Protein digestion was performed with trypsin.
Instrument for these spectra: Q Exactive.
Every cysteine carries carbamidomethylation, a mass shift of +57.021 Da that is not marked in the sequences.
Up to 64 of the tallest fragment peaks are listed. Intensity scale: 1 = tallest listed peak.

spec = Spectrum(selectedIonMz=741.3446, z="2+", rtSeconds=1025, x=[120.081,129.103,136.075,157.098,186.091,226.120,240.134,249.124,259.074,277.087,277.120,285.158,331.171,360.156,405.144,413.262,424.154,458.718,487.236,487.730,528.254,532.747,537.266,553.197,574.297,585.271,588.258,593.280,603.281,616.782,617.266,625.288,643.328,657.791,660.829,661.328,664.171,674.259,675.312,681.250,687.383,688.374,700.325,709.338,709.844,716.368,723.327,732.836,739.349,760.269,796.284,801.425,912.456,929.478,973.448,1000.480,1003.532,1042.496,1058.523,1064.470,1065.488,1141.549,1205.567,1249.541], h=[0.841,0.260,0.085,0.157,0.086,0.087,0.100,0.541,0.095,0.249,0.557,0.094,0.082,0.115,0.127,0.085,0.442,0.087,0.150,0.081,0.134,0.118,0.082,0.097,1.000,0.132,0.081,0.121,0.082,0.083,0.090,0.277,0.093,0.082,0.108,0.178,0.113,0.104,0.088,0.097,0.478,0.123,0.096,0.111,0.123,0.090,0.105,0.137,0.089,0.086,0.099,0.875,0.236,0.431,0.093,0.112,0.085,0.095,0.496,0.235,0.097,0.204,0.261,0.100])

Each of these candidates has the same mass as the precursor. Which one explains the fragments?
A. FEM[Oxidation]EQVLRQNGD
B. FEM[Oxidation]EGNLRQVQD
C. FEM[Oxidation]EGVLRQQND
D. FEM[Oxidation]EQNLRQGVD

D, FEM[Oxidation]EQNLRQGVD.

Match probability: 0.99
Annotation:
ion	m/z
y(5)	574.297
y(7)	801.425
imm(F)	120.081
b(2)	277.120
a(2)	249.124
y(9)	1058.523
y(6)	687.383
b(3)	424.154
y(8)	929.478
b(10)++	625.288
y(10)	1205.567
GV-CO internal	129.103
EM[Oxidation] internal	277.087
y(8)-NH3	912.456
b(8)	1064.470
GV internal	157.098
precursor-NH3++	732.836
M[Oxidation]EQ internal	405.144
precursor-CH4SO++ isotope	709.844
b(8)++	532.747
b(3)-CH4SO	360.156
b(8)-CH4SO	1000.480
precursor-CH4SO++	709.338
b(10)	1249.541
b(4)	553.197
b(5)	681.250
EM[Oxidation]-H2O internal	259.074
QGV internal	285.158
b(10)-NH3++	616.782
y(10)++	603.281
b(9)-NH3++	588.258